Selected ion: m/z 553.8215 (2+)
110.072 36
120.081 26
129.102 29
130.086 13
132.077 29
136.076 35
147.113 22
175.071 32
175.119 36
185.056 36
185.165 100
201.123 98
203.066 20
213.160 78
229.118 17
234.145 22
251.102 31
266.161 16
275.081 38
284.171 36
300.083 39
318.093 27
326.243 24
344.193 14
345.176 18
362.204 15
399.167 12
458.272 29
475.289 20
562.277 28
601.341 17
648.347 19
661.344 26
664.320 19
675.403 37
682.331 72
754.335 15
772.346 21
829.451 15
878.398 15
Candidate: VILVPWDHK (confidence 99%)
Mods: none; Theoretical neutral mass: 1105.6284 Da; Error: +0.0 ppm; Share of listed intensity explained: 37%; Bonds covered: 5 of 8; Observed mass: 1105.628 Da
Annotated peaks: 147.113: y1, 284.171: y2, 682.331: y5, 213.160: b2, 326.243: b3, 129.102: y1-H2O, 130.086: y1-NH3, 266.161: y2-H2O, 664.320: y5-H2O, 185.165: a2, 399.167: internal PWD, 110.072: Imm-H

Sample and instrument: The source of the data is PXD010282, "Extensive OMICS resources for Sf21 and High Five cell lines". Species in the dataset: Spodoptera frugiperda and Trichoplusia ni. The sample: strain: Sf21; material: cells; extract: tryptic peptides, high pH reversed-phase prefractionated; method: MaxQuant Andromeda peak list, HCD FTMS. The protease here was trypsin. Charge deconvolution was applied to those fragments whose charge was readable.